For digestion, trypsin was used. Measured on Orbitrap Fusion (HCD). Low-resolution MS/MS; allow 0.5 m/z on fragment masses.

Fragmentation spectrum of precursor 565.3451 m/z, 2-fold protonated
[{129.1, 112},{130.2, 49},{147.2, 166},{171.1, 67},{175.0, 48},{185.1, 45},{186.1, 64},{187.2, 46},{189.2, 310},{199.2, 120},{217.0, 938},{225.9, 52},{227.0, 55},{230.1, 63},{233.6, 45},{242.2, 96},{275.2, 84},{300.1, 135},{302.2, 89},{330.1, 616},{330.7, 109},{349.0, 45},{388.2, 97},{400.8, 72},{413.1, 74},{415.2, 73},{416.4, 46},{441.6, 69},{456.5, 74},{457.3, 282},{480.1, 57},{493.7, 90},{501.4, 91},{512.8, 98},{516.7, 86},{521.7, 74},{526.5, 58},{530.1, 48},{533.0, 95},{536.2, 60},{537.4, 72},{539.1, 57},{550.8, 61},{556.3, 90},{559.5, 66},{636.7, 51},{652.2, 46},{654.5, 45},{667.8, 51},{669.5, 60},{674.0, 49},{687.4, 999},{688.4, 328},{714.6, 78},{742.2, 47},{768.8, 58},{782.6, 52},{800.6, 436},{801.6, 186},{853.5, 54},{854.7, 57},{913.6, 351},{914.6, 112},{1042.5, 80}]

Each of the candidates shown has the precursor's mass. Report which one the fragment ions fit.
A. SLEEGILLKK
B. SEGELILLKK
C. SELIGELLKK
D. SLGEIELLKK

SELIGELLKK, option C. How many b and y ions does each candidate match? 11 for A, 11 for B, 14 for C and 7 for D.

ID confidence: 99%
Fragment annotation: {"147.2": "y(1)", "275.2": "y(2)", "388.2": "y(3)", "501.4": "y(4)", "687.4": "y(6)", "800.6": "y(7)", "400.8": "y(7)²⁺", "913.6": "y(8)", "457.3": "y(8)²⁺", "217.0": "b(2)", "330.1": "b(3)", "742.2": "b(7)", "129.1": "y(1)-H2O", "669.5": "y(6)-H2O", "782.6": "y(7)-H2O", "512.8": "y(9)-H2O²⁺", "199.2": "b(2)-H2O", "189.2": "a(2)", "302.2": "a(3)", "415.2": "a(4)", "556.3": "precursor-H2O²⁺", "688.4": "y(6)+i", "801.6": "y(7)+i", "914.6": "y(8)+i"}